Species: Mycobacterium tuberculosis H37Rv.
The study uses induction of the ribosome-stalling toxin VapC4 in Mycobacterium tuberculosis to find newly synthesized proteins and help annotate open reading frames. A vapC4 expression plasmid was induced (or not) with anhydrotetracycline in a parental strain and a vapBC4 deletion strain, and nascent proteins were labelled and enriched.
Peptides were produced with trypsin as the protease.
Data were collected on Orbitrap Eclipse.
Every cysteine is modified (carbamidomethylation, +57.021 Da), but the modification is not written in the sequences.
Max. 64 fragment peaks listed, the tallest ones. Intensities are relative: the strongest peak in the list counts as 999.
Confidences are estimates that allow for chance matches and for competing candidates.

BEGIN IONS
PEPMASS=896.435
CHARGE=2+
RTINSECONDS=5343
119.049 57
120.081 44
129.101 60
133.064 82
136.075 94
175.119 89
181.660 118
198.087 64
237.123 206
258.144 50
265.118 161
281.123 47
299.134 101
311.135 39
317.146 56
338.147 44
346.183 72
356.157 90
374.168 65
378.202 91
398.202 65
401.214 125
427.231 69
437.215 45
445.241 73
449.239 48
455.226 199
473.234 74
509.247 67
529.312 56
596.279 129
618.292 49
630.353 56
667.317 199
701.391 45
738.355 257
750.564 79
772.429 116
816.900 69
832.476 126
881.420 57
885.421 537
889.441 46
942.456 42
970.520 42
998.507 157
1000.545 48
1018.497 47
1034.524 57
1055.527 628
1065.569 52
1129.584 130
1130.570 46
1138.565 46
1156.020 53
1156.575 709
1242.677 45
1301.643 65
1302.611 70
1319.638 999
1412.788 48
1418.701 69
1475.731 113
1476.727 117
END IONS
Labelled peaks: y1 +R 175.12; y3 +GN 346.18; y4 +Y 509.25; y5 +S 596.28; y6 +A 667.32; y7 +A 738.36; y8 +F 885.42; y9 +I 998.51; y10 +G 1055.53; y11 +T 1156.58; y12 +Y 1319.64; y13 +V 1418.70; y14 +G 1475.73; b4 317.15; b5 +G 374.17; b6 +V 473.23; y11-H2O 1138.57; y12-NH3 1302.61; b3-H2O 198.09; b4-H2O 299.13; b5-H2O 356.16; b6-H2O 455.23; b7-H2O 618.29; b10-H2O 889.44; a6 445.24; TGV internal 258.14; imm(F) 120.08; imm(Y) 136.08; y14 isotope 1476.73
Rank 1: GSATGVYTGIFAASYGNR, firm, 99%
Molecular formula: C79H118N22O26 | Bonds covered: 13 of 17 | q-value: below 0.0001 | From protein: Putative inactive phenolphthiocerol synthesis polyketide synthase type I Pks15 (pks15, P96284) | Location: 160-177 | Protein's organism: Mycobacterium tuberculosis | Observed mass: 1790.855 Da | Order taken from the database: G1-T4, G16-N17
Apparently also in the isolation window: TYLAMCSVEGGM(+15.99)EIEEVAATKPER (3+), giving b2 265.12; b3 378.20; y3 401.21; b4 449.24; y4 529.31; y5 630.35; y6 701.39; y7 772.43; y9 1000.55; y10 1129.58; y11 1242.68